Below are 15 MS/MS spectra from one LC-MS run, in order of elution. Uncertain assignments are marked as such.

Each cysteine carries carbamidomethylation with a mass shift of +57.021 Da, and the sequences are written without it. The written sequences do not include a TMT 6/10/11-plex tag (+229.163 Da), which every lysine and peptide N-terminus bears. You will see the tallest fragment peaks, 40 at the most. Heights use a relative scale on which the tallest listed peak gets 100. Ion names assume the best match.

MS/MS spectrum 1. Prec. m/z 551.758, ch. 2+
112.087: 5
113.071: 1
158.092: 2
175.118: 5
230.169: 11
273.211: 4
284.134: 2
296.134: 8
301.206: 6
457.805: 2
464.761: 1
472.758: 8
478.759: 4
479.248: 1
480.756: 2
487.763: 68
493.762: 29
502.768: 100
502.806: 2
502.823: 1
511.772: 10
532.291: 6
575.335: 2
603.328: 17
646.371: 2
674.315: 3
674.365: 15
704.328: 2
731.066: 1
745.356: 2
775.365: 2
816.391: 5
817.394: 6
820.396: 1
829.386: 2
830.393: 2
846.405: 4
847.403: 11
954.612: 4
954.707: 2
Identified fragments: y1 +R at 175.118 | b1 +A at 301.206 | b4 +SGS at 532.291 | b5 +A at 603.328 | b6 +A at 674.365 | y1-NH3 at 158.092 | y8-H3PO4 at 704.328 | a1 at 273.211 | a5 at 575.335 | a6 at 646.371 | parent-H3PO4^2 at 502.768 | Imm-R-NH3 at 112.087 | tag ion at 230.169
Matches:
#1 ASGSAASS(ph)R (confidence 70%)
#2 ASGSAAS(ph)SR (confidence 30%)

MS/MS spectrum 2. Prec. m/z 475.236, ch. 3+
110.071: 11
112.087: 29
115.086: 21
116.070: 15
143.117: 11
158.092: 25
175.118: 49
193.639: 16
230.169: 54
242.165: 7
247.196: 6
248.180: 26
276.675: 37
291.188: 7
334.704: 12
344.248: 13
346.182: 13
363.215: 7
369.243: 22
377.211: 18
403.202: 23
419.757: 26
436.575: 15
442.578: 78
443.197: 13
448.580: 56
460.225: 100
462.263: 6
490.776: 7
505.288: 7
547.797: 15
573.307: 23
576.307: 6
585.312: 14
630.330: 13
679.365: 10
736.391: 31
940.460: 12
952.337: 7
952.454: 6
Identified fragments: y1 +R at 175.118 | y4 +GGG at 346.182 | y5 +G at 403.202 | y6 +G at 460.225 | y7 +I at 573.307 | y8 +G at 630.330 | b1^2 +R at 193.639 | b2^2 +P at 242.165 | y1-NH3 at 158.092 | y6-NH3 at 443.197 | y12-H3PO4 at 940.460 | b3-H3PO4^2 at 276.675 | b6-H3PO4^2 at 377.211 | b8-H3PO4^2 at 462.263 | b9-H3PO4^2 at 490.776 | b11-H3PO4^2 at 547.797 | b12-H3PO4^2 at 576.307 | parent-H3PO4^3 at 442.578 | Imm-R-NH3 at 112.087 | tag ion at 230.169
Matches:
#1 RPS(ph)GSGIGGGGGR (confidence 80%)
#2 RPSGS(ph)GIGGGGGR (confidence 10%)

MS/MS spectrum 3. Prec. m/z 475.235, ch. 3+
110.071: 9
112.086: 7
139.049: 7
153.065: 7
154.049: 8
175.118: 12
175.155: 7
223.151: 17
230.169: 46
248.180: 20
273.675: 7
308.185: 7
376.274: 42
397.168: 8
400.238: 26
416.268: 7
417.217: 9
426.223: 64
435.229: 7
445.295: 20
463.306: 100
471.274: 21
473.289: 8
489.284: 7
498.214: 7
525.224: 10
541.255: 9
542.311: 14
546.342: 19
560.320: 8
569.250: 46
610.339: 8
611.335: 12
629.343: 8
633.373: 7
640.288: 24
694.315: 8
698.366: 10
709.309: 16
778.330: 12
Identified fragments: y1 +K at 376.274 | y2 +S at 463.306 | y3 +M(ox) at 610.339 | b1 +S(ph) at 397.168 | b2 +T at 498.214 | b3 +A at 569.250 | b4 +A at 640.288 | y2-H2O at 445.295 | y2-H2O^2 at 223.151 | y3-CH4SO at 546.342 | y4-CH4SO at 633.373 | b2-H3PO4 at 400.238 | b3-H3PO4 at 471.274 | b4-H3PO4 at 542.311 | b5-H3PO4 at 629.343 | b5-H2O at 709.309 | a3 at 541.255 | tag ion at 230.169
Matches:
#1 S(ph)TAASSM(ox)SK (confidence 90%)
#2 ST(ph)AASSM(ox)SK (confidence 5%)
PTMs: phosphorylation on S1 and oxidation on M7

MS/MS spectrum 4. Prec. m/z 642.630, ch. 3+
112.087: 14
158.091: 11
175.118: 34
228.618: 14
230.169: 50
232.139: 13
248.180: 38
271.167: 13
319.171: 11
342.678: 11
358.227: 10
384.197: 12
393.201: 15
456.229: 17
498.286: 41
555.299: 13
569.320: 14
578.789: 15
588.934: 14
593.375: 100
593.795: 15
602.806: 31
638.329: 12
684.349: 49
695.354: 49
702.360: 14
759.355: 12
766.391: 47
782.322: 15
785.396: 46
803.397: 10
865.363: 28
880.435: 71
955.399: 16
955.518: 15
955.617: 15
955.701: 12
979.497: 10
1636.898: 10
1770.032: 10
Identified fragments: y1 +R at 175.118 | y3 +GS at 319.171 | y4 +H at 456.229 | y4^2 at 228.618 | y5 +V at 555.299 | y7 +GM(ox) at 759.355 | b1 +Q at 358.227 | b5 at 782.322 | y1-NH3 at 158.091 | y6-CH4SO at 638.329 | y7-CH4SO at 695.354 | y8-CH4SO at 766.391 | y9-CH4SO at 880.435 | y10-CH4SO at 979.497 | b3-H3PO4 at 498.286 | b4-H3PO4 at 569.320 | b5-H3PO4 at 684.349 | b6-H3PO4 at 785.396 | b6-H2O at 865.363 | Imm-R-NH3 at 112.087 | tag ion at 230.169
Matches:
#1 QGT(ph)ADTVNAGM(ox)VHGSR (confidence 99%)
PTMs: phosphorylation on T3 and oxidation on M11

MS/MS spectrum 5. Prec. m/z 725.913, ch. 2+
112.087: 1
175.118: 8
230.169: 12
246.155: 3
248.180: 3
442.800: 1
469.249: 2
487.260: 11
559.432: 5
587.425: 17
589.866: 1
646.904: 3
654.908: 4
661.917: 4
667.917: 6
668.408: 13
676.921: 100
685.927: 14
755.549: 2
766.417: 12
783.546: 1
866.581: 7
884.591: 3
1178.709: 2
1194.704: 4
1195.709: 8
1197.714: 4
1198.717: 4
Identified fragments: y1 +R at 175.118 | y2 +A at 246.155 | y5 +PGS at 487.260 | b1 +K at 587.425 | b3 +PV at 783.546 | y5-H2O at 469.249 | y8-H3PO4 at 766.417 | b4-H3PO4 at 866.581 | b8-H3PO4^2 at 589.866 | a1 at 559.432 | a3 at 755.549 | parent-H3PO4^2 at 676.921 | Imm-R-NH3 at 112.087 | tag ion at 230.169
Matches:
#1 KPVT(ph)PGSAR (confidence 55%)
#2 KPVTPGS(ph)AR (confidence 45%)

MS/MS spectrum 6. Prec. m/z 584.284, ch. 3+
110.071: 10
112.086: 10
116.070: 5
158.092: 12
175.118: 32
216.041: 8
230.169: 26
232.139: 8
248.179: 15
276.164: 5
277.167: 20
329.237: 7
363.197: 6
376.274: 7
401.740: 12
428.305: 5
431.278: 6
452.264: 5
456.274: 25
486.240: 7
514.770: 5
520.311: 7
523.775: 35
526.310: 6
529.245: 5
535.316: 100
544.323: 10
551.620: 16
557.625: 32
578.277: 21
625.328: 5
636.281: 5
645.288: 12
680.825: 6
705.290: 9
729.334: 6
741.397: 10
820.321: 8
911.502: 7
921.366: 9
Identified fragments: y1 +R at 175.118 | y2 +T at 276.164 | y3 +S at 363.197 | y5 +Y(ph)V at 705.290 | y6 +D at 820.321 | y7 +T at 921.366 | b7^2 at 523.775 | b8^2 +Y(ph) at 645.288 | y1-NH3 at 158.092 | b2-NH3 at 456.274 | b3-NH3^2 at 277.167 | b7-H2O^2 at 514.770 | b8-H2O^2 at 636.281 | b10-H2O^2 at 729.334 | parent-H3PO4^3 at 551.620 | parent-H2O^3 at 578.277 | Imm-R-NH3 at 112.086 | Imm-Y(ph) at 216.041 | tag ion at 230.169
Matches:
#1 SRPPYTDY(ph)VSTR (confidence 98%)
PTMs: phosphorylation on Y8

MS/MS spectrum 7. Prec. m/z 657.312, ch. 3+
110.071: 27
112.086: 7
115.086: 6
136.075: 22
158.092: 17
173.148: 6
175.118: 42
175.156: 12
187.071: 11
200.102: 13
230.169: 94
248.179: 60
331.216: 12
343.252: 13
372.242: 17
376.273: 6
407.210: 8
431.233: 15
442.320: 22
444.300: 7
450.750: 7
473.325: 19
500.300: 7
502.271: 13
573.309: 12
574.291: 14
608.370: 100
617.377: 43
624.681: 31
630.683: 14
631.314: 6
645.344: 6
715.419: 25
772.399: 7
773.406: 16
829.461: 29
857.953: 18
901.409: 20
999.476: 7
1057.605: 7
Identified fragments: y1 +R at 175.118 | y6 at 574.291 | y7 +G at 631.314 | b1 +L at 343.252 | b2 +V at 442.320 | b5 +SEG at 715.419 | b6 +N at 829.461 | y1-NH3 at 158.092 | y11-H3PO4 at 901.409 | int(AAG) at 200.102 | Imm-R-NH3 at 112.086 | tag ion at 230.169
Matches:
#1 LVSEGNAAGSGS(ph)GPGSASR (confidence 45%)
#2 LVSEGNAAGS(ph)GSGPGSASR (confidence 40%)

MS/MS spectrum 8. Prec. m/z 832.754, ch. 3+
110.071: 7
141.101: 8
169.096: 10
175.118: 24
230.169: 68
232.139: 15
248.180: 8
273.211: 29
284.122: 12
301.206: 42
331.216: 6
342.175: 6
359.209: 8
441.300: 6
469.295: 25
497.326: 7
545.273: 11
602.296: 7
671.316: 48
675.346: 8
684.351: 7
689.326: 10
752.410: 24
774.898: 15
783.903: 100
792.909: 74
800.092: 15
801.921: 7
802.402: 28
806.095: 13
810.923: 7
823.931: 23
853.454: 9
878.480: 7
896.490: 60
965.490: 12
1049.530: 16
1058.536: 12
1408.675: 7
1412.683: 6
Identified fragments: y1 +R at 175.118 | y8 at 802.402 | b1 +A at 301.206 | b3 +PA at 469.295 | b6 +PAD at 752.410 | b7 +T at 853.454 | y3-NH3 at 342.175 | y14-H3PO4^2 at 675.346 | y17-H3PO4^2 at 823.931 | y20-H3PO4^2 at 965.490 | y22-H3PO4^2 at 1049.530 | a1 at 273.211 | a3 at 441.300 | parent-H3PO4^3 at 800.092 | int(PAD) at 284.122 | tag ion at 230.169
Matches:
#1 APAPADTPVPAGPRS(ph)PSTASPSR (confidence 80%)
#2 APAPADT(ph)PVPAGPRSPSTASPSR (confidence 5%)

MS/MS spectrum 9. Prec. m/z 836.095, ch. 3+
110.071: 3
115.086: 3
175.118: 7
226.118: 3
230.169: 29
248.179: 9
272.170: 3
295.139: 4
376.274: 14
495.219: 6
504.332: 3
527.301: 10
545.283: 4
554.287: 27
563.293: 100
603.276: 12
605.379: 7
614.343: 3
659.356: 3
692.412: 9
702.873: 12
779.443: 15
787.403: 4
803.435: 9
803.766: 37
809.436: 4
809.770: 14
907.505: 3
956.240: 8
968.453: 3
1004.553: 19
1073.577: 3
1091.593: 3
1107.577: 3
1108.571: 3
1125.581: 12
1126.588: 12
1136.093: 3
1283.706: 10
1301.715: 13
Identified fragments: y1 +K at 376.274 | y2 +Q at 504.332 | y3 +T at 605.379 | y4 +S at 692.412 | y5 +S at 779.443 | y6 +Q at 907.505 | y7 +P at 1004.553 | b10 at 1125.581 | b10^2 at 563.293 | y8-H3PO4 at 1073.577 | y10-H3PO4 at 1283.706 | b4-NH3 at 614.343 | b10-H2O at 1107.577 | b10-H2O^2 at 554.287 | b12-H2O^2 at 659.356 | b13-H3PO4^2 at 702.873 | parent-H3PO4^3 at 803.435 | int(PQ) at 226.118 | int(PGAGPD) at 495.219 | tag ion at 230.169 | b10-H2O isotope at 1108.571 | b10 isotope at 1126.588
Matches:
#1 SSARPGAGPDPLS(ph)PQSSTQK (confidence 90%)
PTMs: phosphorylation on S13

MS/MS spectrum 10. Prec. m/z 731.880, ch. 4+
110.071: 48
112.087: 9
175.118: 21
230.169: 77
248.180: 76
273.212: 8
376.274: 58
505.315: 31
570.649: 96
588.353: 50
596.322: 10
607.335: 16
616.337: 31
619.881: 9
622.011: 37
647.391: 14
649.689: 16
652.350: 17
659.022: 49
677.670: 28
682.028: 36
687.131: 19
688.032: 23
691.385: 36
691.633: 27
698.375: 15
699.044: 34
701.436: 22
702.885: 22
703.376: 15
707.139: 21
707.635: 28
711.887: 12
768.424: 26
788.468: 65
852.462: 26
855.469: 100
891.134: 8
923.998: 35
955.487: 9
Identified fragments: y1 +K at 376.274 | y2 +E at 505.315 | y3 +M(ox) at 652.350 | y5 +SL at 852.462 | y3-CH4SO at 588.353 | y4-CH4SO at 701.436 | y5-CH4SO at 788.468 | b7-H3PO4^2 at 619.881 | b11-H3PO4^2 at 855.469 | b12-H3PO4^2 at 923.998 | Imm-H at 110.071 | Imm-R-NH3 at 112.087 | tag ion at 230.169
Matches:
#1 KT(ph)PSLRDQPMDHQSLM(ox)EK (confidence 55%)
#2 KTPS(ph)LRDQPMDHQSLM(ox)EK (confidence 35%)

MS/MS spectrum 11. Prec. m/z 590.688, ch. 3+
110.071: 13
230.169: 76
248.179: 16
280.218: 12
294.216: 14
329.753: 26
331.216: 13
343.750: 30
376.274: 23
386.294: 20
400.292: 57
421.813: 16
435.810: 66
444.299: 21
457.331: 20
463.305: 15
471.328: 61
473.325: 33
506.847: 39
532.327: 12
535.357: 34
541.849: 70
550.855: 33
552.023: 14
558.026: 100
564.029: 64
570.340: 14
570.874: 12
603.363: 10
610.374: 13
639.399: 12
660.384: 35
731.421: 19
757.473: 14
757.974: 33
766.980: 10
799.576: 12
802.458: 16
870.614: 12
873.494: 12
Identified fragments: y1 +K at 376.274 | y2 +S at 463.305 | b1^2 +K at 294.216 | b2^2 +V at 343.750 | b3 +L at 799.576 | b3^2 at 400.292 | b4 +A at 870.614 | b4^2 at 435.810 | b5^2 +A at 471.328 | b6^2 +A at 506.847 | b7^2 +G at 535.357 | b8^2 +A at 570.874 | y3-H3PO4 at 532.327 | y4-H3PO4 at 603.363 | y5-H3PO4 at 660.384 | y6-H3PO4 at 731.421 | y7-H3PO4 at 802.458 | y8-H3PO4 at 873.494 | parent-H3PO4^3 at 558.026 | tag ion at 230.169
Matches:
#1 KVLAAAGAS(ph)SK (confidence 95%)
PTMs: phosphorylation on S9

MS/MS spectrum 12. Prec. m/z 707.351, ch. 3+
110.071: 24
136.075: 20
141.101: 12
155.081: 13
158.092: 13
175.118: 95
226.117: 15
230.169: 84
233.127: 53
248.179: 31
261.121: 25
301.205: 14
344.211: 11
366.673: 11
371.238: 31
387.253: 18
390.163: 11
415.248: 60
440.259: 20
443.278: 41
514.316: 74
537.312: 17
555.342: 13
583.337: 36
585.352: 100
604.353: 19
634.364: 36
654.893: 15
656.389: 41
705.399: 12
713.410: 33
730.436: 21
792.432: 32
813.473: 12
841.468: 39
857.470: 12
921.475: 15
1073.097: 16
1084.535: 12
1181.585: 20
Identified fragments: y1 +R at 175.118 | y3 +PV at 371.238 | y6^2 +PPS(ph) at 366.673 | b1 +A at 301.205 | b3 +AA at 443.278 | b4 +A at 514.316 | b5 +A at 585.352 | b6 +A at 656.389 | b7 +G at 713.410 | b8 +Q at 841.468 | y1-NH3 at 158.092 | y4-H3PO4 at 440.259 | y5-H3PO4 at 537.312 | y6-H3PO4 at 634.364 | y7-H3PO4 at 705.399 | y8-H3PO4 at 792.432 | y9-H3PO4 at 921.475 | y10-H3PO4 at 1084.535 | y11-H3PO4 at 1181.585 | a8 at 813.473 | int(QP) at 226.117 | int(PY-CO) at 233.127 | int(PY) at 261.121 | int(PYE) at 390.163 | Imm-Y at 136.075 | tag ion at 230.169
Matches:
#1 AAAAAAGQPYESAPPS(ph)PVR (confidence 99%)
PTMs: phosphorylation on S16

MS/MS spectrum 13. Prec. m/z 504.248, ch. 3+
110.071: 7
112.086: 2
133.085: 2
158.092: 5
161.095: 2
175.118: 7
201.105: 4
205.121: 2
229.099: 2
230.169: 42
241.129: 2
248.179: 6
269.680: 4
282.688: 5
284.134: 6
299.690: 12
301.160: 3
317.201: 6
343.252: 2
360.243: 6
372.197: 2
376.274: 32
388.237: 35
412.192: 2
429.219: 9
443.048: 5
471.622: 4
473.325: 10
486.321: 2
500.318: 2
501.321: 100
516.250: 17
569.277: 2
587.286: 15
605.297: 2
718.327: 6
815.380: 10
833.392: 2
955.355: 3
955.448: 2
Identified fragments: y1 +R at 175.118 | b1 +S at 317.201 | b2 +A at 388.237 | b3 +L at 501.321 | y1-NH3 at 158.092 | y3-H3PO4 at 301.160 | y4-H3PO4 at 372.197 | y5-H3PO4 at 429.219 | y6-H3PO4 at 516.250 | y7-H3PO4 at 587.286 | y8-H3PO4 at 718.327 | y9-H3PO4 at 815.380 | a2 at 360.243 | a3 at 473.325 | int(PM-CO) at 201.105 | int(PM) at 229.099 | Imm-R-NH3 at 112.086 | tag ion at 230.169
Matches:
#1 SALPPMASGAGS(ph)R (confidence 98%)
PTMs: phosphorylation on S12

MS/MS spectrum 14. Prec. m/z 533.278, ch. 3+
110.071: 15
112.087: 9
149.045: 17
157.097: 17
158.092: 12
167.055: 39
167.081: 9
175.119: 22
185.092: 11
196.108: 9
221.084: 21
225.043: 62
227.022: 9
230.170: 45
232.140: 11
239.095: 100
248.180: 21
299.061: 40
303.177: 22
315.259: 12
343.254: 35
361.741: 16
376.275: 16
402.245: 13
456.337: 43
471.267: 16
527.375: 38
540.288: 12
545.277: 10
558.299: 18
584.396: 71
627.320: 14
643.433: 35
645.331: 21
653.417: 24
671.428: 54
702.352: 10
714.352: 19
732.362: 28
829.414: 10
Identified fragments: y1 +R at 175.119 | y2 +G at 232.140 | y3 +A at 303.177 | y4 +V at 402.245 | b1 +L at 343.254 | b2 +L at 456.337 | b3 +A at 527.375 | b4 +G at 584.396 | b5 +S at 671.428 | y1-NH3 at 158.092 | y5-H3PO4 at 471.267 | y6-H3PO4 at 558.299 | y7-H3PO4 at 645.331 | y8-H3PO4 at 732.362 | y9-H3PO4 at 829.414 | b5-H2O at 653.417 | a1 at 315.259 | a5 at 643.433 | int(SP-CO) at 157.097 | int(SP-H2O) at 167.081 | int(SP) at 185.092 | Imm-R-NH3 at 112.087 | tag ion at 230.170
Matches:
#1 LLAGSPSSSS(ph)VAGR (confidence 90%)
#2 LLAGSPSSS(ph)SVAGR (confidence 5%)
PTMs: phosphorylation on S10

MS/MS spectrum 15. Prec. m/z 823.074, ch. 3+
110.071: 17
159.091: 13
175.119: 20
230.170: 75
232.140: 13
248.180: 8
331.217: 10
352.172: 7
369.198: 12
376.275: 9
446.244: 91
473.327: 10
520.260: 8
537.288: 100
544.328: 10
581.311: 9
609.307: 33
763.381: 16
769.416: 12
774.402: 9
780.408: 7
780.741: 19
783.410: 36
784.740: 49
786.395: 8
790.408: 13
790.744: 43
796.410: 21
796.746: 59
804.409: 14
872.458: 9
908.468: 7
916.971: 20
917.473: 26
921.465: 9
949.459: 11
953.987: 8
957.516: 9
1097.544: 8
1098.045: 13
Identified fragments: y1 +R at 175.119 | y2 +G at 232.140 | y3 +H at 369.198 | y5 +PA at 537.288 | b1 +T at 331.217 | b2 +D at 446.244 | b3 +Y at 609.307 | b5 +PG at 763.381 | b6 +W at 949.459 | b10^2 at 783.410 | y3-NH3 at 352.172 | y5-NH3 at 520.260 | y8-H3PO4 at 804.409 | b10-H2O^2 at 774.402 | b13-H3PO4^2 at 916.971 | a3 at 581.311 | a6 at 921.465 | parent-H3PO4^3 at 790.408 | Imm-H at 110.071 | Imm-W at 159.091 | tag ion at 230.170 | b13-H3PO4^2 isotope at 917.473
Matches:
#1 TDYPGWMGAKPST(ph)PAHGR (confidence 90%)
#2 TDYPGWMGAKPS(ph)TPAHGR (confidence 10%)
PTMs: phosphorylation on T13

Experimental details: Organism(s): Chlamydomonas reinhardtii. The sample: method: TMT 6-plex, Q Exactive Plus. Digest: trypsin. The fragments were produced by HCD.